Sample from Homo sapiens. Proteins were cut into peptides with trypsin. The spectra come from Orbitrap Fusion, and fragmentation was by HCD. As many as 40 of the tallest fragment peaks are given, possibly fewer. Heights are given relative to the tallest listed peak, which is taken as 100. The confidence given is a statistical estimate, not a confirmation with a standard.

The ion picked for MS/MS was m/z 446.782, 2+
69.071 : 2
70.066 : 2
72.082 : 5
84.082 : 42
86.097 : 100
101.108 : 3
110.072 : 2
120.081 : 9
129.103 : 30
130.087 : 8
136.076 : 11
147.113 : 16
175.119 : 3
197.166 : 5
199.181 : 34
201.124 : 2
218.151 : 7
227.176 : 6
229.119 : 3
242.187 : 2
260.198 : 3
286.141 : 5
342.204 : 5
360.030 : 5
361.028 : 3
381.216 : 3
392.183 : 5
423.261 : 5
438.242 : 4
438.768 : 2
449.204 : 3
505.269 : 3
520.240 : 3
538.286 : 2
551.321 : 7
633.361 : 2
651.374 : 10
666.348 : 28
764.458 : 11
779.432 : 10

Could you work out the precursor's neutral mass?
The value is 891.549 Da, the product of (m/z − 1.00728) and 2.

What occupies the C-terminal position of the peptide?
Lysine [K].

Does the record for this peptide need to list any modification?
Nope.

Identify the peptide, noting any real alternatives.
KLVEYLK
How sure: 98%
Not ruled out: none

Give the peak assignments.
72.082 Imm-V
84.082 Imm-K-NH3
86.097 Imm-L/I
101.108 a1
129.103 y1-H2O
130.087 y1-NH3
136.076 Imm-Y
147.113 y1
201.124 internal-VE-CO
229.119 internal-VE
242.187 b2
260.198 y2
342.204 internal-LVE
392.183 internal-VEY
423.261 y3
505.269 internal-LVEY
633.361 b5
651.374 y5
764.458 y6